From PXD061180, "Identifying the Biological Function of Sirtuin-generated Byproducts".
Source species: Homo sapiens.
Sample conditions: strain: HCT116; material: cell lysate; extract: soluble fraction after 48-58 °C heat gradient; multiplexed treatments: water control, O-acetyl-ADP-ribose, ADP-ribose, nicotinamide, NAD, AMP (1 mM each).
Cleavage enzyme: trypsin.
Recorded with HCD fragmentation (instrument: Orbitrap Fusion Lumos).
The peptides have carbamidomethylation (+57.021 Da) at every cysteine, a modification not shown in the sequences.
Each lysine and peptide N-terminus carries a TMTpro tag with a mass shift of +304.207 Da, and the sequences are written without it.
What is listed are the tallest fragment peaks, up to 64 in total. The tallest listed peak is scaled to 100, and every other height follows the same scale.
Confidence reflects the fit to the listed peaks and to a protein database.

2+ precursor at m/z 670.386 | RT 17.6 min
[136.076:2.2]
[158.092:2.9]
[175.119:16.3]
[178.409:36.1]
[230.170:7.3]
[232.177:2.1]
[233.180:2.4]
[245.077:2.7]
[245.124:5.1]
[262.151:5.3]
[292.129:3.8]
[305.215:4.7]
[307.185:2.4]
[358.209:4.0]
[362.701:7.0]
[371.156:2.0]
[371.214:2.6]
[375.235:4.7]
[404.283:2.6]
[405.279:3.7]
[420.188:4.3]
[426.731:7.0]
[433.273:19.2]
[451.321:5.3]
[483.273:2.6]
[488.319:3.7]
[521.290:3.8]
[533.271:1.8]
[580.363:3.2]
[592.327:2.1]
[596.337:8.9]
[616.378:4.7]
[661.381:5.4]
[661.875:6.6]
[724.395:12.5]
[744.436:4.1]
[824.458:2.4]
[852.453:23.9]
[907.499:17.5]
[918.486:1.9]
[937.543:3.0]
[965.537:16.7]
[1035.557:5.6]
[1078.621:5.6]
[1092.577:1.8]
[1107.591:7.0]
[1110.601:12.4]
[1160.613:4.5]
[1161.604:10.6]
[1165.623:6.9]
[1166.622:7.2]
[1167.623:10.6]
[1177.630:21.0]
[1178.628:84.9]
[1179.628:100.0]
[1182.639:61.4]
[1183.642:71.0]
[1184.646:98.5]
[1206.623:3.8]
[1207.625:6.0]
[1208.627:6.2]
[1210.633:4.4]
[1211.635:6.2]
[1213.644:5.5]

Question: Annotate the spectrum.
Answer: 136.076 [Y immonium] | 158.092 [y1-NH3] | 175.119 [y1] | 245.124 [y2-NH3] | 262.151 [y2] | 305.215 [tag ion] | 358.209 [y3-NH3] | 375.235 [y3] | 405.279 [a1] | 420.188 [internal YQQ] | 433.273 [b1] | 488.319 [y4] | 533.271 [internal YQQI] | 596.337 [b2] | 616.378 [y5] | 661.381 [precursor-H2O²⁺] | 661.875 [precursor-NH3²⁺] | 724.395 [b3] | 744.436 [y6] | 824.458 [a4] | 852.453 [b4] | 907.499 [y7] | 937.543 [a5] | 965.537 [b5] | 1078.621 [b6]

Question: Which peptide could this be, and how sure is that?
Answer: QYQQIISR
Confidence: secure
Also possible: n/a

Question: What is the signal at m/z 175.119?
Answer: At m/z 175.119 the ion is y1, which denotes the last residue (R), charge 1+.